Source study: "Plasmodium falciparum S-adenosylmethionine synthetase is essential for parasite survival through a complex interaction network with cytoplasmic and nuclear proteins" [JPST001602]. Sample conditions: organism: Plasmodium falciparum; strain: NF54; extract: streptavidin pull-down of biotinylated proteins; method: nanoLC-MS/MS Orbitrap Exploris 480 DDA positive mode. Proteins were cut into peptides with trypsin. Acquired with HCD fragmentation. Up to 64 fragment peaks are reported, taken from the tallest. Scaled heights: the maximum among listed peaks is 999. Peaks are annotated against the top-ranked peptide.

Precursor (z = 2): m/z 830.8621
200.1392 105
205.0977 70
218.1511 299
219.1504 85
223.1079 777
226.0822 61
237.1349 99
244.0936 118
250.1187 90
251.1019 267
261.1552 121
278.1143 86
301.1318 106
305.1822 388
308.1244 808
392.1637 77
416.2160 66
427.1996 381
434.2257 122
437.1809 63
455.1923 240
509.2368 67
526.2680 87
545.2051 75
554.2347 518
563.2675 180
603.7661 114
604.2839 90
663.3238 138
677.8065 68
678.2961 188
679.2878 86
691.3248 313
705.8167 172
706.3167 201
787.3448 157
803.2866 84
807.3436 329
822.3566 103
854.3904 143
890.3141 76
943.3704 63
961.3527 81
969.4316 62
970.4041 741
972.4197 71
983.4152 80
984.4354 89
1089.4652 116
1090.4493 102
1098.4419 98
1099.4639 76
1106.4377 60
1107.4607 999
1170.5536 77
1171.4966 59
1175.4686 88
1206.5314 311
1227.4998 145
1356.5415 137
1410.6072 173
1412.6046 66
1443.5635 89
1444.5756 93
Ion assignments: {"218.1511": "y2+", "305.1822": "y3+", "434.2257": "y4+", "563.2675": "y5+", "678.2961": "y6+", "807.3436": "y7+", "970.4041": "y8+", "1107.4607": "y9+", "554.2347": "y9++", "1206.5314": "y10+", "603.7661": "y10++", "1410.6072": "y12+", "705.8167": "y12++", "787.3448": "y13++", "251.1019": "b2+", "308.1244": "b3+", "455.1923": "b4+", "691.3248": "b6+", "854.3904": "b7+", "983.4152": "b8+", "1098.4419": "b9+", "1227.4998": "b10+", "1356.5415": "b11+", "1443.5635": "b12+", "200.1392": "y2-H2O+", "416.2160": "y4-H2O+", "1089.4652": "y9-H2O+", "1090.4493": "y9-NH3+", "437.1809": "b4-H2O+", "223.1079": "a2+", "427.1996": "a4+", "663.3238": "a6+", "822.3566": "precursor-NH3++", "205.0977": "internal GF", "237.1349": "internal VH", "301.1318": "internal HY", "706.3167": "y12++ isotope", "1444.5756": "b12+ isotope"}
Shortlist:
1. SYGFVHYEDEESAK, probability 99%
Mods: none | Chemical formula: C74H101N17O27 | Error: +2.6 ppm | Explained intensity: 82% | Backbone bonds with an ion: 12 of 13 | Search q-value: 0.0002 | Precursor neutral mass: 1659.710 Da